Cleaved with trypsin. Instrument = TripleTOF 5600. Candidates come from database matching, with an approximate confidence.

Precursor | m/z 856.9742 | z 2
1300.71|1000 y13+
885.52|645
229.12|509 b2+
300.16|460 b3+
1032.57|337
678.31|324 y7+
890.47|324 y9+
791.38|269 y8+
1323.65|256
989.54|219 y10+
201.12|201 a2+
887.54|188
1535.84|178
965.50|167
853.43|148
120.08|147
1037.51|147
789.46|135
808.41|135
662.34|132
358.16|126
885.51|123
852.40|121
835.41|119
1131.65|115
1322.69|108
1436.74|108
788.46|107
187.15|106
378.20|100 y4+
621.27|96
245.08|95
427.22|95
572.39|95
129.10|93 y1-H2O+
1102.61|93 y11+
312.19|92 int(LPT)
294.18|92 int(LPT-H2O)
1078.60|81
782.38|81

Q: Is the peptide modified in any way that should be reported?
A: No, nothing to report.

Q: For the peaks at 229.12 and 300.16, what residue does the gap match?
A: Gap: 71.04 | Match: alanine (A) | Residue mass: 71.04

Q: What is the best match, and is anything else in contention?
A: DLALPTIVVIGDQSSGK
Assignment confidence: near certain

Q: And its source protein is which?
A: Myxovirus (influenza virus) resistance D (LOC109095153, A0A8C1LF56), residues 90 to 106 (shared; other genes: 34).

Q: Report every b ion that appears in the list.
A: b2 and b3.